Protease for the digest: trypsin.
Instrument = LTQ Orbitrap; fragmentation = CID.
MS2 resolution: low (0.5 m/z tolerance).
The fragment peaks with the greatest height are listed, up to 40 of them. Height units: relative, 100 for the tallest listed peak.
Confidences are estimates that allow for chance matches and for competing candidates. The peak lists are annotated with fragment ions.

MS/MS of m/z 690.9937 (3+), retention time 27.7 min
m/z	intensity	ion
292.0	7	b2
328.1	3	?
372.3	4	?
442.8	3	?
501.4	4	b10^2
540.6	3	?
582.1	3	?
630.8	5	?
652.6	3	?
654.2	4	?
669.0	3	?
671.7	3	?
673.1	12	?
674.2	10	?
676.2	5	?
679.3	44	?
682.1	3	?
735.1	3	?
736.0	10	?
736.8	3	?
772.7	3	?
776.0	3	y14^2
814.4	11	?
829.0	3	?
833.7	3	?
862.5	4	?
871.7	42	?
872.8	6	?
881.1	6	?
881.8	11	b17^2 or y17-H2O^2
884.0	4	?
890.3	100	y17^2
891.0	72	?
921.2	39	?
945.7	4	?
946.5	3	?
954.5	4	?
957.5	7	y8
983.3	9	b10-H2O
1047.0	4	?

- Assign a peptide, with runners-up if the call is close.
  YQGGDNAGHTIQFDGVTYK, probability 99%

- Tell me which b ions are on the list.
  b2 and b10.

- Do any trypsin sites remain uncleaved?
  It has none.

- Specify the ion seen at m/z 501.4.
  You are looking at b10^2 at m/z 501.4, which corresponds to the first 10 residues (YQGGDNAGHT), charge 2+.

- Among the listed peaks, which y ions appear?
  y8, y14 and y17.